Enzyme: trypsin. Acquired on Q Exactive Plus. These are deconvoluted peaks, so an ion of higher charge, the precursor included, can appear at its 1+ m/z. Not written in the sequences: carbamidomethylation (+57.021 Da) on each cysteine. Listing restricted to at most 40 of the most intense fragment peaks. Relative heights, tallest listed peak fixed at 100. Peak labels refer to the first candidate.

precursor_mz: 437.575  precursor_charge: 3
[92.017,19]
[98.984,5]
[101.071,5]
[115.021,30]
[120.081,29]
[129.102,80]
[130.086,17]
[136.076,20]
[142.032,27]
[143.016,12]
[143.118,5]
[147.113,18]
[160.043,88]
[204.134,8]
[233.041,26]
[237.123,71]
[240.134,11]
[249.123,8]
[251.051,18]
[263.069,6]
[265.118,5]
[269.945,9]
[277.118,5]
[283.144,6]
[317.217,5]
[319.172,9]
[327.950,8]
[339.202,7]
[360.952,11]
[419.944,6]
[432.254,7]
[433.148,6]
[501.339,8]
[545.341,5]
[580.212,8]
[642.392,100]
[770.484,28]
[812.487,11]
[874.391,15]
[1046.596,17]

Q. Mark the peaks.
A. 642.392 = y6, 237.123 = a2, 120.081 = imm(F), 770.484 = y7, 136.076 = imm(Y), 1046.596 = y9, 319.172 = y3, 432.254 = y4, 265.118 = b2, 545.341 = y5

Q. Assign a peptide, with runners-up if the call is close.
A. TYFEKPLLGSR - near certain

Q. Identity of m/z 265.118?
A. m/z 265.118 = b2; the first 2 residues (TY), charge 1+.

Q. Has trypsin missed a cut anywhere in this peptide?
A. None.

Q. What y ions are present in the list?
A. y3, y4, y5, y6, y7 and y9.

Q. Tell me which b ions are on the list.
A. b2.